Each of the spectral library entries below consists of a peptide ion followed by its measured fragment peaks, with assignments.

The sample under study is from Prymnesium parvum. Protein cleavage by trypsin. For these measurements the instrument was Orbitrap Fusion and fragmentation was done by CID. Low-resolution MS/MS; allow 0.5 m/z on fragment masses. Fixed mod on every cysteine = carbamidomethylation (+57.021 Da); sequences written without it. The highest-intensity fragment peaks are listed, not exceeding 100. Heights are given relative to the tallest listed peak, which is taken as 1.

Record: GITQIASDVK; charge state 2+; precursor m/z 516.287
147.14	0.015
171.22	0.027 b(2)
183.19	0.014
200.16	0.041
218.24	0.020
230.17	0.029
242.21	0.015
246.28	0.066 y(2)
256.12	0.014
272.21	0.035 b(3)
274.17	0.019
313.28	0.012
338.27	0.032
345.20	0.017
355.29	0.015
361.29	0.054 y(3)
382.28	0.017
395.27	0.016
400.28	0.031 b(4)
416.81	0.015
422.23	0.020
422.74	0.019
423.35	0.017
431.29	0.261 y(4)-NH3 or y(8)^2+
434.28	0.052
435.26	0.012
448.33	0.170 y(4)
451.35	0.044
452.37	0.013
485.35	0.027 a(5)
495.44	0.046 b(5)-H2O
496.38	0.085 b(5)-NH3
498.20	0.026
498.88	0.047
501.37	0.017
506.54	0.016
507.23	1.000 parent-H2O^2+
519.33	0.015
563.33	0.103
564.25	0.023
566.39	0.012
567.34	0.019
580.34	0.014
584.40	0.127 b(6)
632.41	0.105 y(6)
669.45	0.012
671.45	0.041 b(7)
676.39	0.048
677.38	0.014
719.37	0.042
760.46	0.060 y(7)
768.46	0.012
786.45	0.037 b(8)
789.47	0.031
795.40	0.011
832.48	0.129
861.53	0.124 y(8)
867.50	0.014
885.51	0.150 b(9)
Reliability: 99%

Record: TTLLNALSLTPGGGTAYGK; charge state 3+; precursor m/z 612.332
203.06	0.020 b(2)
204.21	0.024 y(2)
244.19	0.078
272.25	0.019
298.17	0.037 b(3)-H2O
300.16	0.025
315.21	0.090
316.20	0.044
330.13	0.024
350.16	0.026
358.15	0.047
364.21	0.019
367.13	0.017
387.27	0.023
404.20	0.672 y(9)^2+
404.99	0.029
411.06	0.023
415.31	0.021
444.22	0.017
446.32	0.023
447.20	0.024
454.66	0.083 y(10)^2+
455.23	0.081
463.21	0.072
464.22	0.026
474.18	0.018
500.81	0.021
505.21	0.025
505.73	0.102 b(10)-H2O^2+
506.36	0.044
512.08	0.024
513.93	0.024
514.37	0.048
514.77	0.544 b(10)^2+
515.34	0.034
517.09	0.027
523.28	0.055
523.95	0.018
531.30	0.027
545.71	0.052
549.39	0.022
554.79	0.089 y(12)^2+
559.31	0.047
563.36	0.022
564.07	0.018
567.61	0.021
579.53	0.024
583.72	0.022
591.56	0.042
594.22	0.077
596.22	0.029
597.14	0.020
599.46	0.023
600.23	0.120
601.19	0.049
602.21	0.023
602.73	0.036
603.16	0.027
603.49	0.027
605.20	0.023
627.64	0.018
646.39	0.031
647.61	0.028
653.56	0.018
658.20	0.022
709.38	0.021
710.36	0.090 y(8)
718.45	0.048
727.45	0.074 b(7)
745.41	0.019
773.55	0.030
779.49	0.019
796.29	0.031
796.60	0.053
807.02	0.041
807.45	1.000 y(9)
808.27	0.027 y(9) 13C
814.35	0.035
815.13	0.020
816.87	0.022
837.23	0.021
844.99	0.035
864.59	0.044
865.47	0.093
892.52	0.027
907.45	0.027
908.56	0.117 y(10)
909.44	0.061 y(10) 13C
910.28	0.020
915.52	0.024
918.12	0.018
927.59	0.068 b(9)
927.94	0.018
962.32	0.021
979.37	0.026
984.66	0.019
1010.33	0.046
1010.73	0.048
1028.27	0.029
1028.65	0.155 b(10)
Reliability: 99%

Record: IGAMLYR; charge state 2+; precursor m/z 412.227
138.06	0.015
143.13	0.036 a(2)
147.18	0.021
157.16	0.022 y(1)-H2O
171.12	0.454 b(2)
172.10	0.067
175.08	0.074 y(1)
183.15	0.122
184.04	0.013
197.05	0.069
198.11	0.019
200.81	0.012
201.14	0.213
202.21	0.025
203.09	0.011
228.70	0.012
229.10	0.584
229.59	0.012
230.15	0.092
242.14	0.288 b(3)
243.16	0.029
248.09	0.021
249.28	0.012
260.04	0.029
297.21	0.141
298.20	0.028
300.20	0.014
327.16	0.052 y(5)^2+
328.06	0.107
329.22	0.014
338.19	0.273 y(2)
338.62	0.017
339.17	0.057
345.20	0.091 a(4)
346.27	0.028
349.26	0.056
350.13	0.024
365.21	0.011
372.86	0.014
373.24	0.192 b(4)
374.20	0.064 b(4) 13C
403.26	0.131 parent-H2O^2+
403.74	0.136
406.58	0.027
451.30	0.417 y(3)
452.21	0.166 y(3) 13C
458.26	0.029 a(5)
459.52	0.011
475.33	0.016
486.26	0.115 b(5)
487.27	0.046 b(5) 13C
496.30	0.230
497.22	0.048
497.57	0.031
504.26	0.078
504.80	0.029
512.31	0.012
536.21	0.015
540.28	0.016
568.79	0.043
569.25	0.020
582.33	0.429 y(4)
583.31	0.206 y(4) 13C
595.40	0.783
596.38	0.370
621.35	0.010
649.33	0.049 b(6)
650.23	0.011 b(6) 13C
653.38	0.663 y(5)
654.40	0.323 y(5) 13C
655.06	0.011
692.29	0.016
710.39	1.000 y(6)
711.38	0.550 y(6) 13C
711.93	0.035
Reliability: 99%

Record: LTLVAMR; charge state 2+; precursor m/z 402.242
125.17	0.019
142.17	0.106
143.10	0.026
144.27	0.010
147.20	0.013
152.16	0.045
169.21	0.022
171.14	0.038
172.14	0.011
175.10	0.035 y(1)
185.20	0.020
187.14	0.205 a(2)
197.16	0.024 b(2)-H2O
213.15	0.013
215.12	0.430 b(2)
215.62	0.011
217.15	0.063
244.14	0.029
245.15	0.025
260.25	0.011
265.08	0.014
288.40	0.015
295.23	0.077 y(5)^2+
300.33	0.013
306.22	0.072 y(2)
309.75	0.011
310.23	0.245 b(3)-H2O
312.24	0.011
328.22	0.071 b(3)
357.19	0.013
358.11	0.017
370.28	0.012
373.37	0.010
375.14	0.011
377.23	0.280 y(3)
380.22	0.012
382.17	0.010
383.80	0.027
384.22	0.070
385.13	0.103
385.68	0.015
386.07	0.015
390.10	0.011
392.64	0.032
393.21	0.510 parent-H2O^2+
393.90	0.020
396.38	0.023
409.32	0.013
426.89	0.032
427.34	0.115 b(4)
471.09	0.025
476.25	0.289 y(4)
480.33	0.011
488.51	0.010
498.30	0.026 b(5)
517.22	0.029
536.76	0.016
545.42	0.011
559.40	0.065
560.20	0.016
589.37	1.000 y(5)
605.44	0.010
619.42	0.013
629.41	0.017
632.48	0.043
633.41	0.024
690.39	0.055 y(6)
Reliability: 99%